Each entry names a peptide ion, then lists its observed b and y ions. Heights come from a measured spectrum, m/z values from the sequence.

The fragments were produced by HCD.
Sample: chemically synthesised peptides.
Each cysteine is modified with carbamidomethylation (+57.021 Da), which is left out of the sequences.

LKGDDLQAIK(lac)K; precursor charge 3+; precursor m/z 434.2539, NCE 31
147.113 / 1781 (y1), 207.621 / 39 (b4++), 230.660 / 439 (y3++)
242.186 / 1498 (b2), 265.134 / 1130 (b5++), 266.179 / 864 (y4++)
299.208 / 61 (b3), 347.229 / 8267 (y2), 385.706 / 486 (b7++)
386.750 / 120 (y6++), 414.235 / 807 (b4), 421.224 / 151 (b8++)
460.313 / 4116 (y3), 529.262 / 9009 (b5), 531.350 / 10000 (y4)
594.335 / 166 (y10++), 770.404 / 637 (b7), 772.493 / 43 (y6)
841.441 / 215 (b8), 1002.547 / 7 (y8)

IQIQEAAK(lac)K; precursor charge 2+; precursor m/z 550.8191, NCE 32
147.113 / 1478 (y1), 242.150 / 10000 (b2), 347.229 / 1932 (y2)
355.234 / 566 (b3), 373.706 / 18 (y6++), 418.266 / 1614 (y3)
430.248 / 33 (y7++), 477.766 / 36 (b8++), 483.293 / 117 (b4)
489.303 / 1709 (y4), 618.346 / 1849 (y5), 746.404 / 3521 (y6)
859.488 / 7490 (y7), 987.547 / 673 (y8)

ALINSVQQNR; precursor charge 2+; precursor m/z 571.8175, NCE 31
175.119 / 6733 (y1), 185.128 / 8037 (b2), 289.162 / 1050 (y2)
298.213 / 602 (b3), 417.220 / 1267 (y3), 423.215 / 753 (y7++)
479.757 / 715 (y8++), 499.287 / 598 (b5), 545.279 / 4556 (y4)
644.347 / 1638 (y5), 731.379 / 7563 (y6), 845.422 / 10000 (y7)
854.473 / 134 (b8), 958.506 / 4028 (y8)

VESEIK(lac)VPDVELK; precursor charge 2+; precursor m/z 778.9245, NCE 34
147.113 / 1227 (y1), 229.118 / 3120 (b2), 260.197 / 859 (y2)
316.150 / 1998 (b3), 389.239 / 756 (y3), 429.234 / 966 (b7++)
445.193 / 1285 (b4), 488.308 / 1367 (y4), 500.290 / 145 (y8++)
556.832 / 303 (y9++), 558.277 / 306 (b5), 603.335 / 349 (y5)
700.388 / 10000 (y6), 758.393 / 473 (b6), 799.456 / 4072 (y7)
857.461 / 900 (b7), 999.572 / 3877 (y8), 1112.656 / 1793 (y9)
1241.699 / 1100 (y10), 1328.731 / 1232 (y11)

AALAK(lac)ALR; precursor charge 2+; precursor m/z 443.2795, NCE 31
143.081 / 8232 (b2), 175.119 / 3713 (y1), 256.166 / 7461 (b3)
280.182 / 403 (y4++), 288.203 / 906 (y2), 327.203 / 5845 (b4)
359.240 / 1433 (y3), 372.242 / 154 (y6++), 559.356 / 6943 (y4)
630.393 / 10000 (y5), 711.440 / 161 (b7), 743.477 / 7207 (y6)

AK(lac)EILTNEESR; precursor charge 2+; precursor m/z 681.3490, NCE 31
175.119 / 10000 (y1), 262.151 / 2595 (y2), 272.160 / 8262 (b2)
391.194 / 1406 (y3), 401.203 / 8862 (b3), 520.236 / 270 (y4)
594.293 / 156 (b10++), 627.371 / 717 (b5), 634.279 / 1514 (y5)
645.830 / 942 (y10++), 735.327 / 4199 (y6), 848.411 / 5498 (y7)
961.495 / 3992 (y8), 1090.537 / 8926 (y9)

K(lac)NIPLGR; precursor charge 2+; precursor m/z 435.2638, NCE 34
175.119 / 5566 (y1), 221.642 / 392 (y4++), 232.140 / 1155 (y2)
263.155 / 1797 (b4++), 315.166 / 4417 (b2), 345.224 / 533 (y3)
428.250 / 920 (b3), 442.277 / 10000 (y4), 555.361 / 2871 (y5)

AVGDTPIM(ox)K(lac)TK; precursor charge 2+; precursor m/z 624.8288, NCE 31
147.113 / 1731 (y1), 171.113 / 10000 (b2), 228.134 / 2920 (b3)
248.160 / 609 (y2), 343.161 / 1259 (b4), 403.228 / 4922 (y6++)
444.209 / 1122 (b5), 448.277 / 1643 (y3), 453.752 / 1675 (y7++)
511.265 / 174 (y8++), 539.776 / 711 (y9++), 551.776 / 350 (b10++)
589.310 / 598 (y10++), 595.312 / 1736 (y4), 708.396 / 260 (y5)
801.381 / 36 (b8), 805.449 / 8862 (y6), 906.496 / 3943 (y7)
1001.497 / 130 (b9), 1021.523 / 1444 (y8), 1078.545 / 8887 (y9)
1177.613 / 176 (y10)

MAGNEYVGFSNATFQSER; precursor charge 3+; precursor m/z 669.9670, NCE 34
175.119 / 10000 (y1), 203.085 / 1975 (b2), 260.106 / 1206 (b3)
391.194 / 2495 (y3), 503.192 / 1711 (b5), 519.252 / 3801 (y4)
666.321 / 6807 (y5), 767.368 / 7114 (y6), 838.405 / 3445 (y7)
952.448 / 4558 (y8), 1243.570 / 2117 (y11)

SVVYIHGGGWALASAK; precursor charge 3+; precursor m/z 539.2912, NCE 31
147.113 / 4338 (y1), 187.108 / 8413 (b2), 188.613 / 179 (y4++)
218.150 / 2032 (y2), 280.674 / 47 (y6++), 286.176 / 679 (b3)
305.182 / 1858 (y3), 376.219 / 1989 (y4), 459.246 / 311 (y10++)
489.303 / 1938 (y5), 527.775 / 10000 (y11++), 528.767 / 2527 (b10++)
560.340 / 909 (y6), 562.324 / 565 (b5), 564.285 / 765 (b11++)
584.317 / 1854 (y12++), 620.827 / 268 (b12++), 656.346 / 215 (b13++)
665.849 / 3499 (y13++), 715.383 / 6323 (y14++), 746.420 / 60 (y7)
764.917 / 193 (y15++), 803.441 / 428 (y8), 860.462 / 1093 (y9)
917.484 / 5742 (y10), 1054.543 / 1879 (y11), 1056.526 / 318 (b10)
1167.627 / 407 (y12)

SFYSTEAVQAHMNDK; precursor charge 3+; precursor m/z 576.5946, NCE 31
147.113 / 3015 (y1), 235.108 / 10000 (b2), 254.115 / 255 (y4++)
262.140 / 1549 (y2), 322.645 / 72 (y5++), 358.163 / 699 (y6++)
376.183 / 2004 (y3), 398.171 / 707 (b3), 422.193 / 213 (y7++)
471.727 / 2634 (y8++), 485.203 / 221 (b4), 507.223 / 7256 (y4)
571.767 / 881 (y10++), 622.290 / 2922 (y11++), 644.282 / 4309 (y5)
665.806 / 4458 (y12++), 715.319 / 4565 (y6), 747.338 / 2094 (y13++)
791.336 / 242 (b14++), 843.378 / 4629 (y7), 885.399 / 238 (b8)
942.446 / 4751 (y8), 1013.483 / 4253 (y9), 1142.526 / 1255 (y10)
1243.574 / 795 (y11), 1330.606 / 130 (y12)